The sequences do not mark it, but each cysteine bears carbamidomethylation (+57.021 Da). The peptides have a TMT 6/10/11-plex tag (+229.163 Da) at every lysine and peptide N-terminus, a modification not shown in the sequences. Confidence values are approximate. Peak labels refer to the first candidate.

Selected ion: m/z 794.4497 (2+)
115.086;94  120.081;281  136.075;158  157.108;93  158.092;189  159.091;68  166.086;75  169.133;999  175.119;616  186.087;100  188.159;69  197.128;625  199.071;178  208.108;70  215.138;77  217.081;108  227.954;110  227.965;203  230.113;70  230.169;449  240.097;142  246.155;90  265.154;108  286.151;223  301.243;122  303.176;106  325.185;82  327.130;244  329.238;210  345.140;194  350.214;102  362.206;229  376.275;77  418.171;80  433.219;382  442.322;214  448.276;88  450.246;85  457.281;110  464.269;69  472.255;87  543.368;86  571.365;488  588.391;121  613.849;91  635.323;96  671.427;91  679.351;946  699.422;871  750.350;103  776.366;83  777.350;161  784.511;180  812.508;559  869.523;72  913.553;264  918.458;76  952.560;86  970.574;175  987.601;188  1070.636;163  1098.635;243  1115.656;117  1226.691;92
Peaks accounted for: immonium F (120.081), y1 (166.086), tag ion (230.169), y2 (265.154), a1 (301.243), int QPV (325.185), b1 (329.238), y3 (362.206), b2 (442.322), y4-H2O (472.255), a3 (543.368), b3 (571.365), a4 (671.427), b4 (699.422), a5 (784.511), b5 (812.508), b6 (913.553), b7-H2O (952.560), b7 (970.574), a8 (1070.636), b8 (1098.635), b9 (1226.691)
Peptide: VLEQLTGQQPVF
Match probability: 99%
Formula: C70[13C]4H119N16[15N]O21; Calculated mass: 1586.8871 Da; Precursor error: -1.4 ppm; Cleavages seen: 11 of 11; Protein's organism: Drosophila melanogaster; Neutral mass: 1586.885 Da

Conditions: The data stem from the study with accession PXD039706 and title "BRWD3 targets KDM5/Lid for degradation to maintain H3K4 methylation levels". The sample comes from Drosophila melanogaster. The proteins were cleaved with trypsin. Run on Orbitrap Fusion, fragmented with HCD.